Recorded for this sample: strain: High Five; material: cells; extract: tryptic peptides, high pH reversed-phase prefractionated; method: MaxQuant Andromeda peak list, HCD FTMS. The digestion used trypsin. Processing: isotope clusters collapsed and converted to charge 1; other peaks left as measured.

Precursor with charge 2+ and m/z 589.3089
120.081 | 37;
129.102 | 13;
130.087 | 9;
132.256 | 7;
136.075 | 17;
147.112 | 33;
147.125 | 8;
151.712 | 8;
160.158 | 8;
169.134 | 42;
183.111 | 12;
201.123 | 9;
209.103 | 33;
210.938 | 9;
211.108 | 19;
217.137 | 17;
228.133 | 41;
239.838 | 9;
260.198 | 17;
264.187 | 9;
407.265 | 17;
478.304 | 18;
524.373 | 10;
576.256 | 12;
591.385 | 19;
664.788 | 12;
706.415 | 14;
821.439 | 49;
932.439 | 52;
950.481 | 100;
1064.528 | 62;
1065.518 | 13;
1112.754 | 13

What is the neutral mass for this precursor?
The m/z less the proton mass (1.00728), all multiplied by 2, is 1176.603 Da.

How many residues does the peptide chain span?
10 residues long.

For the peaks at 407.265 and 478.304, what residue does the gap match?
The spacing comes out at 71.039. That corresponds to alanine (A), residue mass 71.037.

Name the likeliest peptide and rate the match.
LNEDDLAFLK
ID confidence: very high

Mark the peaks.
* 120.08 = immonium F
* 129.10 = y1-H2O
* 130.09 = y1-NH3
* 147.11 = y1
* 211.11 = b2-NH3
* 228.13 = b2
* 260.20 = y2
* 407.27 = y3
* 478.30 = y4
* 591.39 = y5
* 706.42 = y6
* 821.44 = y7
* 950.48 = y8
* 1064.53 = y9

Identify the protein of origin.
SFRICE_020380 (SFRICE_020380, A0A2H1WAC7, Spodoptera frugiperda), residues 72 to 81 (shared; other genes: 2).

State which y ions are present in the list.
y1, y2, y3, y4, y5, y6, y7, y8 and y9.